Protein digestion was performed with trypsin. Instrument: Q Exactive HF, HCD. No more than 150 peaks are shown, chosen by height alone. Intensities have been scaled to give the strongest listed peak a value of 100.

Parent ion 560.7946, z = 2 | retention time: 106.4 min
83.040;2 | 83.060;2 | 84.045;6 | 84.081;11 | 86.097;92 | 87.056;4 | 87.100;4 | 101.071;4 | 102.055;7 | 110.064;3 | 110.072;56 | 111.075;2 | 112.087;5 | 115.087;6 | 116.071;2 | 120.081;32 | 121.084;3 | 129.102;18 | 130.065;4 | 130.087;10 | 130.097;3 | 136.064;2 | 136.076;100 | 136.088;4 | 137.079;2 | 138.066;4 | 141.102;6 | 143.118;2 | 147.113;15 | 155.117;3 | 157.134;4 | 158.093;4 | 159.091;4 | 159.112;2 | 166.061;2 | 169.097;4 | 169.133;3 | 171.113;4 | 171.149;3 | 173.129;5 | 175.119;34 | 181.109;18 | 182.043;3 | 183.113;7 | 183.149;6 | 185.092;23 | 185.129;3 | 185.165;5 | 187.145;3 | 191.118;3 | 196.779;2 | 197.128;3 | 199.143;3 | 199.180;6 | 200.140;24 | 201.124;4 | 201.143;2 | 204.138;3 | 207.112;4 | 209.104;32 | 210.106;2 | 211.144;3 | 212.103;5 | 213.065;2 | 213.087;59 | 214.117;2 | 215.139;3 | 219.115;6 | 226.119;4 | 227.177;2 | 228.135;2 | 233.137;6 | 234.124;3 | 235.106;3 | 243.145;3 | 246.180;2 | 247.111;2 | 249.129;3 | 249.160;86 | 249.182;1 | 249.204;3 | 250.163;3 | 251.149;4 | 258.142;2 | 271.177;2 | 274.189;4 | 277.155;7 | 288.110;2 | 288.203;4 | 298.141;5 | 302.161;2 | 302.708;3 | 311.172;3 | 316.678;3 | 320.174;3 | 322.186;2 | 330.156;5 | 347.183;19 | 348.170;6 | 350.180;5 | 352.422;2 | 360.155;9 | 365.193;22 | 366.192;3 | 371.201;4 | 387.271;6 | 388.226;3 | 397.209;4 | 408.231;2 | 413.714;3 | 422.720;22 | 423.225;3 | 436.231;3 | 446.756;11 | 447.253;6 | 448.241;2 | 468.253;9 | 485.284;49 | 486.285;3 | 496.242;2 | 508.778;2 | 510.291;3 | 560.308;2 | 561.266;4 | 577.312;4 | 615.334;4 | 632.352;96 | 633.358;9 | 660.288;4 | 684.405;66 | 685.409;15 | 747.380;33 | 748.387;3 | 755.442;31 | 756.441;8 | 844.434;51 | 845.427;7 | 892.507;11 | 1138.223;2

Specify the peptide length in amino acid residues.
It contains 9 residues.

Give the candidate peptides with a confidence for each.
1. YIPDFPNVR (0.99)

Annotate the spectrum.
175.119 y1 +R, 274.189 y2 +V, 485.284 y4 +PN, 243.145 y4++, 632.352 y5 +F, 316.678 y5++, 747.380 y6 +D, 844.434 y7 +P, 422.720 y7++, 277.155 b2 +YI, 158.093 y1-NH3, 371.201 y3-NH3, 468.253 y4-NH3, 413.714 y7-H2O++, 249.160 a2, 183.149 int. IP-CO, 185.092 int. PD-CO, 211.144 int. IP, 212.103 int. PN, 213.087 int. PD, 214.117 int. NV, 311.172 int. PNV, 360.155 int. PDF, 86.097 Imm-L/I, 87.056 Imm-N, 112.087 Imm-R-NH3, 120.081 Imm-F, 136.076 Imm-Y, 87.100 Imm-L/I iso1, 121.084 Imm-F iso1, 137.079 Imm-Y iso1, 250.163 a2 iso1, 423.225 y7++ iso1, 486.285 y4 iso1, 633.358 y5 iso1, 748.387 y6 iso1

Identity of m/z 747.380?
It is y6 at m/z 747.380: the last 6 residues (DFPNVR), charge 1+.